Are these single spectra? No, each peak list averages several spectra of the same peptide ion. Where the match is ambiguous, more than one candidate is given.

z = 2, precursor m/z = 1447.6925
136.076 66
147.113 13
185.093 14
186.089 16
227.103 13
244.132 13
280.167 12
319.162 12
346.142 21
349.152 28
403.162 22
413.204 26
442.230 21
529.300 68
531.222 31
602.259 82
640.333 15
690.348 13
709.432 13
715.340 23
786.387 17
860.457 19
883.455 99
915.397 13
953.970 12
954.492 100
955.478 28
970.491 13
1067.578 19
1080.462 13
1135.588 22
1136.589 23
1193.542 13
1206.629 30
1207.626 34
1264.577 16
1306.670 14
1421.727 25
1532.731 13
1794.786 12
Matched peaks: y1 +K 147.113, y3 +GD 319.162, y5 +PL 529.300, y8 +PEQ 883.455, y9 +A 954.492, y10 +I 1067.578, y2-H2O 244.132, y6-NH3 640.333, b3-NH3 346.142, b4-NH3 403.162, b5-NH3 531.222, b6-NH3 602.259, b7-NH3 715.340, internal-GQ 186.089, internal-PE 227.103, internal-YGQ 349.152, immonium Y 136.076
Plausible peptides: {"QAYGQALAM[Oxidation]YHGQTYQIAPEQPLGDK": "85%", "QAYGQALAMYH[Oxidation]GQTYQIAPEQPLGDK": "5%"}
Formula: C128H192N34O41S | Calculated mass: 2893.3705 Da | Organism: Escherichia coli

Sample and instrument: Organism of origin: Escherichia coli. Fragmentation = HCD.